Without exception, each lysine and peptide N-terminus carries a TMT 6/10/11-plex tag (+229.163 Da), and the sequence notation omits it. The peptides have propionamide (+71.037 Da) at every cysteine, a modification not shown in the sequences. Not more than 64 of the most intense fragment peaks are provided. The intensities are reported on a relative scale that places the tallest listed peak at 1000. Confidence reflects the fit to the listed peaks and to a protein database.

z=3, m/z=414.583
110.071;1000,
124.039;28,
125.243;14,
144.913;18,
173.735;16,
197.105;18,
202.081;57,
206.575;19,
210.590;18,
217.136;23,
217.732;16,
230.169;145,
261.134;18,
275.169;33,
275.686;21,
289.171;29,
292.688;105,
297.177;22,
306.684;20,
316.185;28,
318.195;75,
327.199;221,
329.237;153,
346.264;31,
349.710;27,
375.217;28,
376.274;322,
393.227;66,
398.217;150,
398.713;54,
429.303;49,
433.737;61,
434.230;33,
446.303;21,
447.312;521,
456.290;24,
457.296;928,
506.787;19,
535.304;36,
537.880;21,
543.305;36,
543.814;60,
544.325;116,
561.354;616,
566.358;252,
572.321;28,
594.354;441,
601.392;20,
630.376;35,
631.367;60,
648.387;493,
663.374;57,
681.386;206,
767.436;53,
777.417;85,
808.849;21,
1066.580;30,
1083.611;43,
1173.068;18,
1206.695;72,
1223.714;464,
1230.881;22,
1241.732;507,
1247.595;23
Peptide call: VQHSNAK - high, 99%
Mods: only the fixed ones
Formula: C48[13C]8H94N14[15N]2O15
Theoretical neutral mass: 1240.7294 Da
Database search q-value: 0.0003
Precursor neutral mass: 1240.727 Da
Order not fixed by the main ion series: none
What each peak is: imm H 110.071 | internal SN 202.081 | whole tag 230.169 | b3-NH3++ 289.171 | y4-NH3++ 316.185 | b1 329.237 | y1 376.274 | y5++ 393.227 | b5++ 398.217 | a2 429.303 | b6++ 433.737 | y2 447.312 | b2 457.296 | y3-NH3 544.325 | y3 561.354 | a3 566.358 | b3 594.354 | y4-H2O 630.376 | y4 648.387 | b4-H2O 663.374 | b4 681.386 | y5-H2O 767.436 | b5-H2O 777.417 | precursor 1241.732

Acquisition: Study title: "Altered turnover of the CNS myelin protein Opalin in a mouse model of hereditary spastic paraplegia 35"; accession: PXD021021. Sample origin: Mus musculus. Sample details: material: brain myelin; mixed conditions: wild type and FA2H knockout at 6, 13 and 17 months. Protease for the digest: trypsin. Spectra were acquired on LTQ Orbitrap Velos. Fragments with a clear isotope pattern were recalculated as singly charged ions.